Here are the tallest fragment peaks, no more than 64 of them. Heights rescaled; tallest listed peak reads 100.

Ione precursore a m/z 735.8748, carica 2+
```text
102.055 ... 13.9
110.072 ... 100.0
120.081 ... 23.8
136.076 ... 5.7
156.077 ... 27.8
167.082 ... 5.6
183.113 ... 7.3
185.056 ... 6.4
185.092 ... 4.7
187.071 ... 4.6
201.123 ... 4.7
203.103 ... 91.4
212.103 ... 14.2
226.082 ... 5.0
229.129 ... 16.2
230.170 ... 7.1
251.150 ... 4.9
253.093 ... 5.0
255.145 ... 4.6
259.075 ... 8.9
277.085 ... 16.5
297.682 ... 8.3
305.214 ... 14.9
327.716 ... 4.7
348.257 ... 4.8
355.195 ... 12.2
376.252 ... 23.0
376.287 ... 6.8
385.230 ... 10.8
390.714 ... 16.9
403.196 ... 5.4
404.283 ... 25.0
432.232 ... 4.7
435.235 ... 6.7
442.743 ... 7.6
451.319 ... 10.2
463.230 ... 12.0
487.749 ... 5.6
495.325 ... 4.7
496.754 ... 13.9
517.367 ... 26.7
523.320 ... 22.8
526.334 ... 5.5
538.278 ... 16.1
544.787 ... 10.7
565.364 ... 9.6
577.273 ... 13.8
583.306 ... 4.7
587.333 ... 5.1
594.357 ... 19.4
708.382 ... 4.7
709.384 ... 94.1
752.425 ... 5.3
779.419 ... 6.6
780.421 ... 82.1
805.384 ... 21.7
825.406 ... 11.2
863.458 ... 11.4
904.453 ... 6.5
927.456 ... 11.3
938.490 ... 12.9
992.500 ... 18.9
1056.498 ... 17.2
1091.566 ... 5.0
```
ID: [+304.2071]-AFADAM[+15.9949]EVIPS
P(correct): 99%
PTMs: a TMTpro tag on the N-terminus and oxidation on M6
Elemental formula: C59[13C]7H104N12[15N]2O21S
Matched intensity: 46%
Cleavages seen: 8 of 10
From protein: T-complex protein 1 subunit delta (CCT4, P50991)
Residues: 453-463
Neutral mass: 1469.735 Da
Peptide ends: one end was not made by the enzyme
Residues the ladder does not order: V8-I9, P10-S11
What each peak is: 203.103 (y2); 376.252 (b1); 523.320 (b2); 594.357 (b3); 709.384 (b4); 780.421 (b5); 927.456 (b6); 1056.498 (b7); 185.092 (y2-H2O); 863.458 (b6-CH4SO); 992.500 (b7-CH4SO); 1091.566 (b8-CH4SO); 348.257 (a1); 495.325 (a2); 752.425 (a5); 102.055 (Imm-E); 120.081 (Imm-F); 305.214 (tag ion)

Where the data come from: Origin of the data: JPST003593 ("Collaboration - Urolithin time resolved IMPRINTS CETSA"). The origin of the sample is Homo sapiens. Conditions of this sample: strain: HEK293; material: cells; fraction: 8. The digesting enzyme was trypsin. Mass spectrometer Q Exactive, fragmentation HCD.